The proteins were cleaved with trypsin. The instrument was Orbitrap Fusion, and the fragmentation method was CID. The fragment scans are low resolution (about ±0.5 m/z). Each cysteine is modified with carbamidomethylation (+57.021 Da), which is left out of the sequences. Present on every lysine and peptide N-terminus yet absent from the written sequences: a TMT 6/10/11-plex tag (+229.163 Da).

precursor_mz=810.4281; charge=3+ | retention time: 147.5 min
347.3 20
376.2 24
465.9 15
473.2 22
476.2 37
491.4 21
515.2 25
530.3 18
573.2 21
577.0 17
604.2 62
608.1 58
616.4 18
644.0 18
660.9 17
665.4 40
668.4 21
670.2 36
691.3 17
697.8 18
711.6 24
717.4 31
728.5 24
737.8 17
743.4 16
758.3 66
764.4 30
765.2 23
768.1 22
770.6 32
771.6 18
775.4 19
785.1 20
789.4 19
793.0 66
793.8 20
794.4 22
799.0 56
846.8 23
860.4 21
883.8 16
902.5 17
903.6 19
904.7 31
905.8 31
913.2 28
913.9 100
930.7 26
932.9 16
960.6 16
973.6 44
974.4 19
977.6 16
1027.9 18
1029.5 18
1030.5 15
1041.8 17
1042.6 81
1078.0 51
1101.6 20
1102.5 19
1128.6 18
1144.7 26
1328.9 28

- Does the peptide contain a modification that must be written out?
  No, there is none to report.

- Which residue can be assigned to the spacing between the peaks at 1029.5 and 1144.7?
  Delta = 115.2; match: aspartate (D) (residue mass 115.0).

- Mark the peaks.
    347.3 y3 +ATR
  476.2 y4 +E
  604.2 y5 +Q
  717.4 y6 +L
  973.6 y8 +QQ
  1101.6 y9 +Q
  608.1 y10^2 +L
  616.4 b4
  930.7 b7 +EGQ
  1029.5 b8 +V
  1144.7 b9 +D
  1328.9 b11 +AL
  793.0 b13^2 +QQ
  913.9 b15^2 +QL
  977.6 b16^2 +Q
  1078.0 b18^2 +EA
  904.7 b15-H2O^2
  902.5 a7
  974.4 y8 M+1
  1030.5 b8 M+1

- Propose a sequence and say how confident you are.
  MAALEGQVDALQQQLQEATR
Match confidence: almost certain, 99%
Competing matches: n/a

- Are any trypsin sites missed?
  Count: 0.

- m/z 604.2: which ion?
  The ion at m/z 604.2 is y5, corresponding to the last 5 residues (QEATR), charge 1+.